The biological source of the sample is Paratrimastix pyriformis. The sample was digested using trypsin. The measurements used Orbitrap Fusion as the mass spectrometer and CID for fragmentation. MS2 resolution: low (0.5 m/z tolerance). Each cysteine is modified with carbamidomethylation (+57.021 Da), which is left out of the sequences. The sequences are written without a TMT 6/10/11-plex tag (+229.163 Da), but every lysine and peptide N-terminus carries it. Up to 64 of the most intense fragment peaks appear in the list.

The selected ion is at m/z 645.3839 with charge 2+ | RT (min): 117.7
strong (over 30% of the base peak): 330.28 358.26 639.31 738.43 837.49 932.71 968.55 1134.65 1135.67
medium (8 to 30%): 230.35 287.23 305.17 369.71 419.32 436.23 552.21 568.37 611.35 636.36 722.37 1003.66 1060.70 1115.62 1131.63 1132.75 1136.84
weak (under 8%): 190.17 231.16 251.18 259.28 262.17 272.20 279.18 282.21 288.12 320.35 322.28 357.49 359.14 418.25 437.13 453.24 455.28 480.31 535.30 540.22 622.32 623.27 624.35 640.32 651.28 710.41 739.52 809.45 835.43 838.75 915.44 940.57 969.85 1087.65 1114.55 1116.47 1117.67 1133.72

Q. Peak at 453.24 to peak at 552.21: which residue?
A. The gap is 98.97, which matches valine (V), residue mass 99.07.

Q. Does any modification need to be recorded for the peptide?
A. No, there is none to report.

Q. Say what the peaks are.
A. 259.28: a1, 287.23: b1, 305.17: y2-NH3, 322.28: y2, 330.28: a2, 358.26: b2, 359.14: b2 13C, 436.23: y3-NH3, 437.13: y3-NH3 13C, 453.24: y3, 455.28: b3, 535.30: y4-NH3, 540.22: a4, 552.21: y4, 568.37: b4, 611.35: a5, 636.36: parent-H2O++, 639.31: b5, 640.32: b5 13C, 651.28: y5, 710.41: a6, 722.37: y6, 738.43: b6, 739.52: b6 13C, 809.45: a7, 835.43: y7, 837.49: b7, 932.71: y8, 968.55: b8, 1003.66: y9, 1087.65: a9, 1115.62: b9, 1116.47: b9 13C

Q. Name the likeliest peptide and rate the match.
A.
- GAPLAVVMFR: near certain, 99%